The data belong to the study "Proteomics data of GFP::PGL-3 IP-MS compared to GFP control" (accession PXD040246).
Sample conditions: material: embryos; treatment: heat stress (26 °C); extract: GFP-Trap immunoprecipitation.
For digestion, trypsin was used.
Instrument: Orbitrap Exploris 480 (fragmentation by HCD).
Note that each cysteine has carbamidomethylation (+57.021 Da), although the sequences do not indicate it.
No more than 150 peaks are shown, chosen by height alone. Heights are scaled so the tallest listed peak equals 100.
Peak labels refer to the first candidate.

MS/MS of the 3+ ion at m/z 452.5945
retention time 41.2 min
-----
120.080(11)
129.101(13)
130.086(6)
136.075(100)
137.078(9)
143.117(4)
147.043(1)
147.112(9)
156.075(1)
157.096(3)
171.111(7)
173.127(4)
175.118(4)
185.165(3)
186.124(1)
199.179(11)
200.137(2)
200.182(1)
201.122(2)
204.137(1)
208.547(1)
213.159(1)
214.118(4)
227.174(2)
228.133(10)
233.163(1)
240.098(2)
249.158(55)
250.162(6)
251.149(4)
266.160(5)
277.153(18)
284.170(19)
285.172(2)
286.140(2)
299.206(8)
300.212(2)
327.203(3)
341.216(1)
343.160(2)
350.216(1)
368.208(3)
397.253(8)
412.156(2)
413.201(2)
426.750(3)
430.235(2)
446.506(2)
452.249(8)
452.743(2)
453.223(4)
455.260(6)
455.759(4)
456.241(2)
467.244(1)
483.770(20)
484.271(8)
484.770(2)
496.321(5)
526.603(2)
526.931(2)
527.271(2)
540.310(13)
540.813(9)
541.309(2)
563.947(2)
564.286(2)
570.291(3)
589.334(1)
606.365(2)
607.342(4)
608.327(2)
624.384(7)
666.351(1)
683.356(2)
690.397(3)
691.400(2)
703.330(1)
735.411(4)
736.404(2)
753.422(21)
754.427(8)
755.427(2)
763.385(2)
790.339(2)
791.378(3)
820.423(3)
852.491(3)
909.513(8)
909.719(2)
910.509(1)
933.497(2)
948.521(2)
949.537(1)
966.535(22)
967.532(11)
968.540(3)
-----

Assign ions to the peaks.
136.075: Imm-Y; 249.158: a2; 966.535: y9; 753.422: y6; 483.770: y9²⁺; 284.170: y2; 277.153: b2; 129.101: y1-H2O; 540.310: y10²⁺; 199.179: internal LL-CO; 967.532: y9 13C; 228.133: internal QV; 540.813: y10²⁺ 13C; 147.112: y1; 137.078: Imm-Y 13C; 397.253: y3; 754.427: y6 13C; 909.513: y8; 484.271: y9²⁺ 13C; 624.384: y5; 171.111: internal LG; 130.086: y1-NH3; 250.162: a2 13C; 455.260: y8²⁺; 496.321: y4; 266.160: y2-H2O; 735.411: y6-H2O; 251.149: internal IH; 214.118: internal GGV; 455.759: y8²⁺ 13C; 143.117: internal LG-CO; 426.750: y7²⁺; 185.165: internal VI-CO; 968.540: y9 13C2; 368.208: y6-H2O²⁺; 852.491: y7; 327.203: internal LGGV; 157.096: internal GV; 343.160: internal GGVE; 484.770: y9²⁺ 13C2; 200.137: internal QV-CO; 227.174: internal LL; 456.241: internal VEQV; 285.172: y2 13C; 755.427: y6 13C2; 286.140: internal GVE; 948.521: y9-H2O; 350.216: internal VIH; 200.182: internal LL-CO 13C; 213.159: internal VI; 910.509: y8 13C; 341.216: internal QVI

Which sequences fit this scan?
1) YLLGGVEQVIHK (99%)

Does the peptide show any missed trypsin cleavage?
No site was missed.

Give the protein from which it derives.
Eukaryotic translation initiation factor 5 (C37C3.2, Q22918), residues 300 to 311.

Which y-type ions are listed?
y1, y2, y3, y4, y5, y6, y7, y8, y9 and y10.

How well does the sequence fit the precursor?
Theoretical m/z 452.5942; mass error +0.6 ppm.